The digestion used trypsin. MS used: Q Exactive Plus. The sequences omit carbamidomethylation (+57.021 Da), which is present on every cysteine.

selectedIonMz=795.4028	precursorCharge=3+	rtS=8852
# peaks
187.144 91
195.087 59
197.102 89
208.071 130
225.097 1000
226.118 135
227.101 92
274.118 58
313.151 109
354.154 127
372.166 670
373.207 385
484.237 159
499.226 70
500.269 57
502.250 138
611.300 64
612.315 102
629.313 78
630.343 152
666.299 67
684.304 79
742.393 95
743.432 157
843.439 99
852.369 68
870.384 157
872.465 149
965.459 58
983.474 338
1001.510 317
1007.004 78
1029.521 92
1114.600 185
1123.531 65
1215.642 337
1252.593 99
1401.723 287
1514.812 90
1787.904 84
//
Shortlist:
#1 SHFPQSWLWTIEELKEPEK 99%
Chemical formula: C112H162N26O32
Mass error: +0.7 ppm
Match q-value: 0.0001
Stretches of unproven order: S1-H2, P4-Q5, P17-K19
Ions assigned: a_2 197.10, b_2 225.10, int. PQ 226.12, int. EP 227.10, int. SW 274.12, int. PQS 313.15, b_3-H2O 354.15, b_3 372.17, y_3 373.21, y_4-H2O 484.24, int. PQSW 499.23, int. EELK 500.27, y_4 502.25, int. PQSWL 612.32, y_5 630.34, b_6-H2O 666.30, b_6 684.30, y_6 743.43, b_7-H2O 852.37, b_7 870.38, y_7 872.47, b_8-H2O 965.46, b_8 983.47, y_8 1001.51, y_16(2+) 1007.00, y_9 1114.60, y_10 1215.64, b_10-H2O 1252.59, y_11 1401.72, y_12 1514.81, y_14 1787.90